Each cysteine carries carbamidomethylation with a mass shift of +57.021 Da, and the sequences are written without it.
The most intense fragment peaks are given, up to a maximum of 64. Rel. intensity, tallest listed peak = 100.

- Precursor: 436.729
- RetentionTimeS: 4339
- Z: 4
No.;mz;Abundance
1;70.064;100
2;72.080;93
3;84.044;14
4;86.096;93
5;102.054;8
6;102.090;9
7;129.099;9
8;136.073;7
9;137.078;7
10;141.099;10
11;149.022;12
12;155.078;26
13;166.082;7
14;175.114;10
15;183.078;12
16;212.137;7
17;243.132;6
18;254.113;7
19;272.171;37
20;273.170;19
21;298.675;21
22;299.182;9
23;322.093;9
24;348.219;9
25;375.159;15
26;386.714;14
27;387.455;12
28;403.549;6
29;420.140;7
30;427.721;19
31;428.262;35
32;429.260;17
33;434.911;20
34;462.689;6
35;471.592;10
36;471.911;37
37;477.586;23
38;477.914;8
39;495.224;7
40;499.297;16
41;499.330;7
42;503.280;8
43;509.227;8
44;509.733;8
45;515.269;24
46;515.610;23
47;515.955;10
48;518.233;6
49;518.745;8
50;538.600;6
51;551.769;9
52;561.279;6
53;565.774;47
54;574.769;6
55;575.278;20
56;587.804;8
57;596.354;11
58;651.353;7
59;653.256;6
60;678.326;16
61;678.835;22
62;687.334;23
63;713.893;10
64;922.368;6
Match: EALEGADVVIIPAGVPR with a calcium ion in place of two protons (+37.947 Da); the site is not settled
Match confidence: tentative, 40%
Other contenders: something else (tentative, 60%)
Peak identities: imm P = 70.06; imm V = 72.08; imm E-H2O = 84.04; imm L/I = 86.10; a1 = 102.05; b2-H2O = 183.08; y2 = 272.17; y6++ = 298.68; y4 = 428.26; y5 = 499.30; y6 = 596.35; y13++ = 651.35; b9 = 922.37

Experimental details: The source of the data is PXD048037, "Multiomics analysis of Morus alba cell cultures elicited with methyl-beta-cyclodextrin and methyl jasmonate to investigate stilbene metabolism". In terms of species, the sample is from Morus alba. Experimental condition: material: suspension culture cells; extract: total protein, phenol extraction, tryptic digest. enzyme=trypsin. MS/MS on 6550 iFunnel Q-TOF LC/MS, fragmentation by CID.